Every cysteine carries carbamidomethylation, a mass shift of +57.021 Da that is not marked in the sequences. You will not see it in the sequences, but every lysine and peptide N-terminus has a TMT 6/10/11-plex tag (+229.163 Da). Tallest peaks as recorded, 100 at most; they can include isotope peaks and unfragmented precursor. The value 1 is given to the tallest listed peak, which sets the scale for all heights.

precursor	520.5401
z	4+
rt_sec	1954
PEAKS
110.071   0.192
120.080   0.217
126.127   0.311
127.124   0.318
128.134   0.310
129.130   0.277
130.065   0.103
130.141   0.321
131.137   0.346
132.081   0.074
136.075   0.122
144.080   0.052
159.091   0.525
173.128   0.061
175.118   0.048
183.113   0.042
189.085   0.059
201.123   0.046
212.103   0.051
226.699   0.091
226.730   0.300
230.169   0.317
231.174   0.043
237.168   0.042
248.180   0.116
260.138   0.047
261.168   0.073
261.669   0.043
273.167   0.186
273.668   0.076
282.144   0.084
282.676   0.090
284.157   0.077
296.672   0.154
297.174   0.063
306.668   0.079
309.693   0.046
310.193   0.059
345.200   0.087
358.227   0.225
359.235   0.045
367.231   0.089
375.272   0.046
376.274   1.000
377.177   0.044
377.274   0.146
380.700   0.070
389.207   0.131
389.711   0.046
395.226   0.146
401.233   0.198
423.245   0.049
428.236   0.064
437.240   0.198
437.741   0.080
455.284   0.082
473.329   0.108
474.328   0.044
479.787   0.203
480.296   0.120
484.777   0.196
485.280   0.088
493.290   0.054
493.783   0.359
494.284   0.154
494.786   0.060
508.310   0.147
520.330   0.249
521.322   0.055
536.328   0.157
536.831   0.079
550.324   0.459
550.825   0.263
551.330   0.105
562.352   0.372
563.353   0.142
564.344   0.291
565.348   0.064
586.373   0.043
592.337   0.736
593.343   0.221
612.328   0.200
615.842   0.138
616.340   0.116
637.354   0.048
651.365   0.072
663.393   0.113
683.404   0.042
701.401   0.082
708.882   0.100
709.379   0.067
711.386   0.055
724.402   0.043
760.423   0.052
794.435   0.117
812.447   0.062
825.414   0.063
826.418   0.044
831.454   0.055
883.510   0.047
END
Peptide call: GAPHPPSLLMADTWK
Confidence: 0.99
Mods: only the fixed ones | Formula: C90[13C]8H153N21[15N]2O24S | Precursor error: -3.6 ppm | Matched intensity: 70% | Bond coverage: 12 of 14 | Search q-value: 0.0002 | Neutral mass: 2078.131 Da | Stretches of unproven order: G1-A2, P6-S7
Assigned peaks: 376.274: y1 | 562.352: y2 | 663.393: y3 | 358.227: b2 | 455.284: b3 | 592.337: b4 | 296.672: b4 2+ | 345.200: b5 2+ | 437.240: b7 2+ | 493.783: b8 2+ | 550.324: b9 2+ | 615.842: b10 2+ | 651.365: b11 2+ | 708.882: b12 2+ | 273.167: y2-NH3 2+ | 760.423: y4-H2O | 831.454: y5-H2O | 428.236: b7-H2O 2+ | 484.777: b8-H2O 2+ | 564.344: a4 | 173.128: internal SL-CO | 183.113: internal SL-H2O | 201.123: internal SL | 282.144: internal PPS | 395.226: internal PPSL | 508.310: internal PPSLL | 110.071: immonium H | 159.091: immonium W | 230.169: intact tag | 126.127: reporter ion | 127.124: reporter ion | 128.134: reporter ion | 129.130: reporter ion | 130.141: reporter ion | 131.137: reporter ion | 231.174: intact tag 13C | 273.668: y2-NH3 2+ 13C | 297.174: b4 2+ 13C | 359.235: b2 13C | 377.274: y1 13C | 437.741: b7 2+ 13C | 485.280: b8-H2O 2+ 13C | 494.284: b8 2+ 13C | 494.786: b8 2+ 13C2 | 550.825: b9 2+ 13C | 551.330: b9 2+ 13C2 | 563.353: y2 13C | 565.348: a4 13C | 593.343: b4 13C | 616.340: b10 2+ 13C | 709.379: b12 2+ 13C

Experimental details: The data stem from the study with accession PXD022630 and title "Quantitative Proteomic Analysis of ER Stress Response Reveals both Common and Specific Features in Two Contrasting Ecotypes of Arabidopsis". Sample species: Arabidopsis thaliana. Sample conditions: material: whole seedlings. Digest: trypsin. The mass spectrometer used was Q Exactive, with HCD as the fragmentation method.